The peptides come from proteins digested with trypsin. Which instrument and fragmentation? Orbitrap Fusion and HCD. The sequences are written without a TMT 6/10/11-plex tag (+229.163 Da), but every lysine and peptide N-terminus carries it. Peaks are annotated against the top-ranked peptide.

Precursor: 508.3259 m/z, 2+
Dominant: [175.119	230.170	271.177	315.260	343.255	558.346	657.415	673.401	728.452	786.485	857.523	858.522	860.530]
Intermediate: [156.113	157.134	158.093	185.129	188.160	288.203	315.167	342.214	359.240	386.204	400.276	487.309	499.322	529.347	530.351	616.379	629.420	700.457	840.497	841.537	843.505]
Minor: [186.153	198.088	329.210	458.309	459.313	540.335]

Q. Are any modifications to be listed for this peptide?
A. No, none to report.

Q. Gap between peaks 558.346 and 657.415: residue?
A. The gap amounts to 99.069; the matching residue is valine (V) at residue mass 99.068.

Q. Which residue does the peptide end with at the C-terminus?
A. R, that is, arginine.

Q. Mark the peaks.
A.
m/z 157.134: int AL-CO
m/z 158.093: y1-NH3
m/z 175.119: y1
m/z 185.129: int AL
m/z 230.170: whole tag
m/z 271.177: y2-NH3
m/z 288.203: y2
m/z 315.167: int GSAV
m/z 315.260: a1
m/z 342.214: y3-NH3
m/z 343.255: b1
m/z 359.240: y3
m/z 400.276: b2
m/z 458.309: y4
m/z 459.313: a3
m/z 487.309: b3
m/z 499.322: p-H2O^2
m/z 529.347: y5
m/z 530.351: a4
m/z 540.335: b4-H2O
m/z 558.346: b4
m/z 616.379: y6
m/z 629.420: a5
m/z 657.415: b5
m/z 673.401: y7
m/z 700.457: a6
m/z 728.452: b6
m/z 841.537: b7

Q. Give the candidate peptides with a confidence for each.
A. IGSAVALR
Probability: 99%

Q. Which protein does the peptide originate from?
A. C-terminal-binding protein (CtBP, O46036), residues 185 to 192.

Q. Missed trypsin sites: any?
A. Count: 0.